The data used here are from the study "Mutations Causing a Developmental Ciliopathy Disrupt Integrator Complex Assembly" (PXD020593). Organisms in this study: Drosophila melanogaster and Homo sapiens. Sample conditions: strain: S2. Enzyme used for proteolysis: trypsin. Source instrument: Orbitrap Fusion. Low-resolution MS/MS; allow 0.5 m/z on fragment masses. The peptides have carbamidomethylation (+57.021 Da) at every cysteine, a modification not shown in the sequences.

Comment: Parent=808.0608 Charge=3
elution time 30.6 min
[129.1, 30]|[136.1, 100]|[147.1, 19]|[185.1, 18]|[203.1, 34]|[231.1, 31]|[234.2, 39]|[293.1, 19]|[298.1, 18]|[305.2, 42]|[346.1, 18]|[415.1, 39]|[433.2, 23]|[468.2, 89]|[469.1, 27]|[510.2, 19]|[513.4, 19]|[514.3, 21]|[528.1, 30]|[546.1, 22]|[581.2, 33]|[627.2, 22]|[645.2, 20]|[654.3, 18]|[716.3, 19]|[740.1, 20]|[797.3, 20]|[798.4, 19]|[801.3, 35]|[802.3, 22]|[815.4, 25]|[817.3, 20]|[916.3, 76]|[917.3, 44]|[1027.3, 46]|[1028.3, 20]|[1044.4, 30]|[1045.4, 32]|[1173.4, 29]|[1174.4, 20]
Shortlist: {"TEDSIVLGIGTYEQN[Deamidated]GYIYASK": "95%"}
Elemental formula: C108H164N24O39; Monoisotopic mass: 2421.1588 Da; Share of listed intensity explained: 72%; Source protein: Csl4 (Csl4, Q9VKJ4); Location: 20-41; Measured neutral mass: 2421.161 Da; Order not fixed by the main ion series: T1-E2, L7-G8, I9-Y12, G16-Y17
Labelled peaks: [(136.1, "immonium Y"), (147.1, "y1"), (203.1, "a2"), (231.1, "b2"), (234.2, "y2"), (305.2, "y3"), (346.1, "b3"), (415.1, "b4-H2O"), (433.2, "b4"), (468.2, "y4"), (469.1, "y4 M+1"), (528.1, "b5-H2O"), (546.1, "b5"), (581.2, "y5"), (627.2, "b6-H2O"), (645.2, "b6"), (797.3, "b8-H2O"), (801.3, "y7"), (802.3, "y7 M+1"), (815.4, "b8"), (916.3, "y8"), (917.3, "y8 M+1"), (1044.4, "y9"), (1173.4, "y10"), (1174.4, "y10 M+1")]